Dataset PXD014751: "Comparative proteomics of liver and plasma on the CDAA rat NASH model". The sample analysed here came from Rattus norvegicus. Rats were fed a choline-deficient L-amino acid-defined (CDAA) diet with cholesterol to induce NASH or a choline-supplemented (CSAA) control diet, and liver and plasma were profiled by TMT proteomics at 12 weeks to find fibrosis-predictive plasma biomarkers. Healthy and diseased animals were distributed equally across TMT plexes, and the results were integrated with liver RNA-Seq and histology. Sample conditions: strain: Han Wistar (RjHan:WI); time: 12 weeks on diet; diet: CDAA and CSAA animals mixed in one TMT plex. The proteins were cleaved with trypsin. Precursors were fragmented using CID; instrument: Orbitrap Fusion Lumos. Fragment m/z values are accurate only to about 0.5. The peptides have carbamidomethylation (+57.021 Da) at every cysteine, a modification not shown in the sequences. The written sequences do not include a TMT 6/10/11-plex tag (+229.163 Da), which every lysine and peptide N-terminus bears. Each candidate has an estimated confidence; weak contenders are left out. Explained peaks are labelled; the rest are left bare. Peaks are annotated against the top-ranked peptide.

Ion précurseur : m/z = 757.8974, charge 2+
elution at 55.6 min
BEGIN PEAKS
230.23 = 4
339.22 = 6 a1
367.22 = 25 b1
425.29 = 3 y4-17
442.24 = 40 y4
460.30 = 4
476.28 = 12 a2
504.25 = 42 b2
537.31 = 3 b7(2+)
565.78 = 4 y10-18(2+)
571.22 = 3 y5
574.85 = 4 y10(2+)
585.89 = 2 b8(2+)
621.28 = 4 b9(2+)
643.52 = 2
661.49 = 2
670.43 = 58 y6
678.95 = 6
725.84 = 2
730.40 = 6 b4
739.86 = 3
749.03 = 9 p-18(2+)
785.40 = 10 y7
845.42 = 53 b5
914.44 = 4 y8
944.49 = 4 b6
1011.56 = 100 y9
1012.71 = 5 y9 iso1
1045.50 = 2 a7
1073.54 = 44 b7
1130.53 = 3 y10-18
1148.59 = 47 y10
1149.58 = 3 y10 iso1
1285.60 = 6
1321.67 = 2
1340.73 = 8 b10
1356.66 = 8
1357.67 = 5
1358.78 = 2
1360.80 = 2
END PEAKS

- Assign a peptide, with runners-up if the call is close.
  HHPEDVEPAVR (99%)

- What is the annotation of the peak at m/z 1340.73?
  m/z 1340.73, ion b10, the first 10 residues (HHPEDVEPAV), charge 1+.

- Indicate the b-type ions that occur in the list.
  b1, b2, b4, b5, b6, b7, b8, b9 and b10.

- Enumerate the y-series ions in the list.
  y4, y5, y6, y7, y8, y9 and y10.